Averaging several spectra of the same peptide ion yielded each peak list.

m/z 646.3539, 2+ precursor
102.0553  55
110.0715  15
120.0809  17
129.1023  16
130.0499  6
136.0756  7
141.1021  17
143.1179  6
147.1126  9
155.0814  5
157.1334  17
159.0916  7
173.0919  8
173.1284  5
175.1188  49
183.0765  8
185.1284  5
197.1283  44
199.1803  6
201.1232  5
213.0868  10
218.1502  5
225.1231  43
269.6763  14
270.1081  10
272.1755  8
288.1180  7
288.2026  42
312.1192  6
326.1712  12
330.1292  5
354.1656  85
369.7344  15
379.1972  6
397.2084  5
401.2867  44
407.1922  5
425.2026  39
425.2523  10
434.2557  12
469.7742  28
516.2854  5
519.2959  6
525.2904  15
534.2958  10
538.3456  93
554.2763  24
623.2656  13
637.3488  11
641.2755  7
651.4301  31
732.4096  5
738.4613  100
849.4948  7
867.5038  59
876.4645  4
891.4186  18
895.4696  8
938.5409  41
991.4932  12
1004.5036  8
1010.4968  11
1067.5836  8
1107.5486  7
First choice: Q[Gln->pyro-Glu]LEAESIHIIR (near certain, 99%)
Theoretical neutral mass: 1290.6932 Da; Share of listed intensity explained: 79%; Taxon: Escherichia coli; Residues the ladder does not order: Q1-L2
Marked peaks: 738.46 (y6), 538.35 (y4), 354.17 (b3), 867.50 (y7), 102.06 (Imm-E), 175.12 (y1), 197.13 (a2), 401.29 (y3), 225.12 (b2), 288.20 (y2), 938.54 (y8), 425.20 (b4), 651.43 (y5), 469.77 (y8^2+), 891.42 (b8), 110.07 (Imm-H), 525.29 (y9-18^2+), 369.73 (y6^2+), 623.27 (b6-18), 326.17 (a3), 434.26 (y7^2+), 637.35 (precursor-18^2+), 534.30 (y9^2+), 270.11 (AES-18 internal), 425.25 (y7-18^2+), 1067.58 (y9), 1004.50 (b9), 849.49 (y7-18), 288.12 (AES internal), 641.28 (b6), 312.12 (EAE-18 internal), 407.19 (b4-18), 330.13 (EAE internal), 173.13 (SI-28 internal), 201.12 (SI internal), 397.21 (a4)

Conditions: Sampled organism(s): Escherichia coli. The technique used to fragment the peptides was HCD.